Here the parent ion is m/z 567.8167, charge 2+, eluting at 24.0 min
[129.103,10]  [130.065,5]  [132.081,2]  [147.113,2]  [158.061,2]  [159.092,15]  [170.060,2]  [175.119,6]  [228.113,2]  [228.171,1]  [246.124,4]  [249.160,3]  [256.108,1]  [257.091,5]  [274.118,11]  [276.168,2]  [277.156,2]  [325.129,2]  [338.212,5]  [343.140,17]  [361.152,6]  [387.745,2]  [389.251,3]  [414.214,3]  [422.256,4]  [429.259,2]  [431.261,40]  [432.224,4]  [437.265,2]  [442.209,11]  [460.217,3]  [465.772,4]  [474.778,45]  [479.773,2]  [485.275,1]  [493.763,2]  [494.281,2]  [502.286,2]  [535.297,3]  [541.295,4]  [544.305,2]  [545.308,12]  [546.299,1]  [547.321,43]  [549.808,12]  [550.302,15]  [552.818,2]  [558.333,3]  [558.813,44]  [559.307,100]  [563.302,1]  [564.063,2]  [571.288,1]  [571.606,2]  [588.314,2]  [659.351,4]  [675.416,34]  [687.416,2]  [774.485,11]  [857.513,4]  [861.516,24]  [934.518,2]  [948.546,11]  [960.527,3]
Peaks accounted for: y1 +R at 175.119; y2 +T at 276.168; y3 +L at 389.251; y5 +AS at 547.321; y6 +K at 675.416; y6²⁺ at 338.212; y7 +V at 774.485; y7²⁺ at 387.745; y8 +S at 861.516; y8²⁺ at 431.261; y9 +S at 948.546; y9²⁺ at 474.778; b2 +WS at 274.118; b3 +S at 361.152; b4 +V at 460.217; b5 +K at 588.314; b6 +A at 659.351; y8-H2O²⁺ at 422.256; y9-H2O²⁺ at 465.772; b2-H2O at 256.108; b3-H2O at 343.140; b4-H2O at 442.209; b5-NH3 at 571.288; a2 at 246.124; a4 at 432.224; parent-H2O²⁺ at 558.813; parent-NH3²⁺ at 559.307; int(VK) at 228.171; imm(W) at 159.092
Sequence: WSSVKASLTR 99%
Mods: none; Chemical formula: C50H83N15O15; Monoisotopic mass: 1133.6193 Da; Precursor error: -0.4 ppm; Backbone bonds with an ion: 9 of 9; Residues whose order the peaks leave open: none

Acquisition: Sample conditions: run type: standard. The spectra were recorded with HCD fragmentation. These are synthetic peptides, not a digest.